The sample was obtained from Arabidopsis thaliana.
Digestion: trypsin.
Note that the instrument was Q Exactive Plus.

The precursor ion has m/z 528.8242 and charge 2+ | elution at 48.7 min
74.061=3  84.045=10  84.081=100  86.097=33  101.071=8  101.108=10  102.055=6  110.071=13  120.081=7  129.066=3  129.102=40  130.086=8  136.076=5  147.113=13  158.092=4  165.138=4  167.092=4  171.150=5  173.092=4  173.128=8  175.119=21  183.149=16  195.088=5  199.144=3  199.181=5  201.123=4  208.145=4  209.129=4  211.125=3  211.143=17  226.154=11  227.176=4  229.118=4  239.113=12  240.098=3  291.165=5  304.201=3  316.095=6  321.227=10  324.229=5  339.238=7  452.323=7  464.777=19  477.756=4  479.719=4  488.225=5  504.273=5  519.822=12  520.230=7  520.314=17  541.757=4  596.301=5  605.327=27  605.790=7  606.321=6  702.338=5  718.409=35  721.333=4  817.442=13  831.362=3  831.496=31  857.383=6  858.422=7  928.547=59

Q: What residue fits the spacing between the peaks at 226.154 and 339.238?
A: The difference is 113.084, which corresponds to leucine or isoleucine (L/I), residue mass 113.084.

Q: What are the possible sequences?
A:
- KPLITTVER: 99%

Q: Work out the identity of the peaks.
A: 84.08 immonium K-NH3; 928.55 y8; 718.41 y6; 86.10 immonium L/I; 831.50 y7; 605.33 y5; 175.12 y1; 464.78 y8^2; 211.14 int(PL); 520.31 precursor-NH3^2; 183.15 int(PL-CO); 519.82 precursor-H2O^2; 226.15 b2; 84.05 immonium E-H2O; 321.23 b3-H2O; 101.11 a1; 173.13 int(TV-CO); 452.32 b4; 339.24 b3; 102.06 immonium E; 504.27 y4; 199.18 int(LI-CO); 324.23 int(PLI); 201.12 int(TV); 229.12 int(VE); 209.13 b2-NH3; 158.09 y1-NH3; 227.18 int(LI); 208.15 b2-H2O; 74.06 immonium T

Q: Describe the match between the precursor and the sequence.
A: The theoretical value, m/z 528.8242, yields a relative error of 0.0 ppm.